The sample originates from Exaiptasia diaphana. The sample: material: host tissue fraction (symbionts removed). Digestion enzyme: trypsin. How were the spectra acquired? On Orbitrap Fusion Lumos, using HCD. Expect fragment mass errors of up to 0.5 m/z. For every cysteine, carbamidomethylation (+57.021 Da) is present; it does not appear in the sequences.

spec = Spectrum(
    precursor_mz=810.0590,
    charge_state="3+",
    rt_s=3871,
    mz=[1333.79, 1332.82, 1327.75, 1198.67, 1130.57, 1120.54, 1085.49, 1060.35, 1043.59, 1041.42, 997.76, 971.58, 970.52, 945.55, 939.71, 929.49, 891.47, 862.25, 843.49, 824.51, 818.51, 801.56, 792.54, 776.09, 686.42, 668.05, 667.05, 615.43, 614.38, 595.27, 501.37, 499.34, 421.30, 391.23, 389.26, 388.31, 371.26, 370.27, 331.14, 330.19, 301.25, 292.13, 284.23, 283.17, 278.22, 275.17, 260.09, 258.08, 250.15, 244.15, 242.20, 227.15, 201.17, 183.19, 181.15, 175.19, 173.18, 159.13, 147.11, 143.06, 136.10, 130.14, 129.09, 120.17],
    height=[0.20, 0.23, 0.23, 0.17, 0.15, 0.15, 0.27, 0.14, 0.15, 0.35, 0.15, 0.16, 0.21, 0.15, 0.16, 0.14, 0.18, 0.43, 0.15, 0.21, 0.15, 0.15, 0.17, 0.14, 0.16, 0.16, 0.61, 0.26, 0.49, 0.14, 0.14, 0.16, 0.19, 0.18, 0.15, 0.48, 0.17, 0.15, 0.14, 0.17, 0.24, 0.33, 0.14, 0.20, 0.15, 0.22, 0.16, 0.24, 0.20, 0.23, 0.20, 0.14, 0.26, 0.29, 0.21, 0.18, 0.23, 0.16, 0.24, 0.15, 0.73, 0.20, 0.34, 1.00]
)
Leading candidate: EAFSDGVSSTDPGKSWFEILQK (0.99)
PTMs: none
Formula: C109H162N26O37
Monoisotopic mass: 2427.1594 Da
Error: -1.7 ppm
Bonds covered: 10 of 21
Protein match: Asparagine synthetase [glutamine-hydrolyzing] (A0A913Y1E9)
Position in protein: 466-487
Order not shown by the fragments: E1-A2, D5-V7, S9-D11, P12-E18
Peak labels:
147.11 y1+
275.17 y2+
388.31 y3+
501.37 y4+
1332.82 y11+
667.05 y11++
818.51 y14++
862.25 y15++
997.76 y18++
1041.42 y19++
201.17 b2+
129.09 y1-H2O+
370.27 y3-H2O+
371.26 y3-NH3+
945.55 y7-H2O+
183.19 b2-H2O+
330.19 b3-H2O+
173.18 a2+
120.17 imm F
159.13 imm W
389.26 y3+ isotope
1333.79 y11+ isotope